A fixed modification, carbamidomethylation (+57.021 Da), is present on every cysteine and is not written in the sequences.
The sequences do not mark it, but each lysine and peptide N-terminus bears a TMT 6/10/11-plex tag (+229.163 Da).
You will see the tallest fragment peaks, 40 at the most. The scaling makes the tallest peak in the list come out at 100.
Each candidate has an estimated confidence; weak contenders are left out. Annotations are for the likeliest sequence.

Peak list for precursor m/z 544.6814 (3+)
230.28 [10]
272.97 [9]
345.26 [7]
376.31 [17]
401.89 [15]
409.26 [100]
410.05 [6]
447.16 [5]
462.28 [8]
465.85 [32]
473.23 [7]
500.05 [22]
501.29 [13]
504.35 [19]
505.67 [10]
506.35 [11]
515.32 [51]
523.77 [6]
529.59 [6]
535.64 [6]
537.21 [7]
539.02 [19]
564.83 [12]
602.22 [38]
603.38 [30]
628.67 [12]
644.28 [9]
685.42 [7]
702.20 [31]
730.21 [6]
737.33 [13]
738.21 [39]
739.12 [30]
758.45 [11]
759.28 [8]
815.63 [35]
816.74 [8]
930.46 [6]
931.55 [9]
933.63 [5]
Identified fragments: y1 +K 376.31, y2 +Q 504.35, y5 +LVV 815.63, y7 2+ +KD 644.28, b1 +D 345.26, b3 2+ +KD 409.26, b5 2+ +LV 515.32, b6 2+ +V 564.83, b5-H2O 2+ 506.35, y6 2+ or b4 2+ 465.85, b2 or y4 702.20, prec-H2O 3+ 539.02, y5 13C 816.74
Rank 1: DKDLVVQK
Assignment confidence: confident, 99%
Other candidates: none found
Modifications: only the fixed ones
Monoisotopic mass: 1631.0226 Da
Intensity explained: 50%
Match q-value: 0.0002
From protein: Parp8 protein (PAPYR_2539, A0ABQ8UPK0)
Taxon: Paratrimastix pyriformis
Order taken from the database: K2-D3, L4-V5

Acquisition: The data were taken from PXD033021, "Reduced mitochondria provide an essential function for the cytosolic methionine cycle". Origin (species): Paratrimastix pyriformis. Enzyme used for proteolysis: trypsin. Fragment spectra were generated by CID and measured on Orbitrap Fusion. MS2 resolution: low (0.5 m/z tolerance).